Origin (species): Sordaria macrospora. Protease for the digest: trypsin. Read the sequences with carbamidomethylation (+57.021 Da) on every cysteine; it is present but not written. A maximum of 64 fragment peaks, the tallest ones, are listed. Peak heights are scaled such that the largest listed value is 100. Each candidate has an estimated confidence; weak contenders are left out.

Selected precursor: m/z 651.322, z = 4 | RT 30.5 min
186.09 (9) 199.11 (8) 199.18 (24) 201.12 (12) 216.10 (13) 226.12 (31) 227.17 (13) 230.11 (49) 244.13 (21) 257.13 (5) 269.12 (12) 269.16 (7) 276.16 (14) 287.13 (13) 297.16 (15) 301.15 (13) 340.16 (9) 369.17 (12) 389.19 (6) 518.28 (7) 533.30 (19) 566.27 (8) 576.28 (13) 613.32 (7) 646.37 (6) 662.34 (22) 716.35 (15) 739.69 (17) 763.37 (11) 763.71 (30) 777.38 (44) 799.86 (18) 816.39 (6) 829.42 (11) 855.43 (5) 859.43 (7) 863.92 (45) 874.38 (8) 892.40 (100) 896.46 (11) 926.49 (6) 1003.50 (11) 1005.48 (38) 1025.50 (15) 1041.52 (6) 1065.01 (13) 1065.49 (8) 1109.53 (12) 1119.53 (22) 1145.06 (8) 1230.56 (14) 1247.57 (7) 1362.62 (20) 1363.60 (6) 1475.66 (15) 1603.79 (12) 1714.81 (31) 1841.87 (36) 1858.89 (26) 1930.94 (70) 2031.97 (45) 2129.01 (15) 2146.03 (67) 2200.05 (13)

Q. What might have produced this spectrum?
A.
  GVSAAANTAQQKIDQNLDDETREK (confidence 99%)

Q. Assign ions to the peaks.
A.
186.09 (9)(internal-AN) 199.11 (8)(n/a) 199.18 (24)(n/a) 201.12 (12)(n/a) 216.10 (13)(internal-NT) 226.12 (31)(b3-H2O) 227.17 (13)(n/a) 230.11 (49)(internal-SAA) 244.13 (21)(b3) 257.13 (5)(internal-QQ) 269.12 (12)(internal-ANT-H2O) 269.16 (7)(n/a) 276.16 (14)(y2) 287.13 (13)(internal-ANT) 297.16 (15)(b4-H2O) 301.15 (13)(internal-TAQ) 340.16 (9)(n/a) 369.17 (12)(n/a) 389.19 (6)(y6²⁺) 518.28 (7)(n/a) 533.30 (19)(y4) 566.27 (8)(n/a) 576.28 (13)(n/a) 613.32 (7)(n/a) 646.37 (6)(n/a) 662.34 (22)(y5) 716.35 (15)(n/a) 739.69 (17)(y19³⁺) 763.37 (11)(y20³⁺) 763.71 (30)(n/a) 777.38 (44)(y6) 799.86 (18)(n/a) 816.39 (6)(n/a) 829.42 (11)(n/a) 855.43 (5)(n/a) 859.43 (7)(n/a) 863.92 (45)(n/a) 874.38 (8)(y7-H2O) 892.40 (100)(y7) 896.46 (11)(n/a) 926.49 (6)(n/a) 1003.50 (11)(n/a) 1005.48 (38)(y8) 1025.50 (15)(n/a) 1041.52 (6)(n/a) 1065.01 (13)(y18-NH3²⁺) 1065.49 (8)(n/a) 1109.53 (12)(n/a) 1119.53 (22)(y9) 1145.06 (8)(n/a) 1230.56 (14)(y10-NH3) 1247.57 (7)(y10) 1362.62 (20)(y11) 1363.60 (6)(n/a) 1475.66 (15)(n/a) 1603.79 (12)(y13) 1714.81 (31)(y14-NH3) 1841.87 (36)(y15-H2O) 1858.89 (26)(n/a) 1930.94 (70)(y16) 2031.97 (45)(y17) 2129.01 (15)(y18-NH3) 2146.03 (67)(y18) 2200.05 (13)(y19-NH3)

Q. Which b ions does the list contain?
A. b3.

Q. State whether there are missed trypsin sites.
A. The peptide has 2, after K12 and R22.

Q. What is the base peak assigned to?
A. Peak at m/z 892.40, assigned y7: the last 7 residues (DDETREK), charge 1+.

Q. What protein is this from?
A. DNA ligase (SMACR_00082, A0A8S8ZKB7), residues 264 to 287.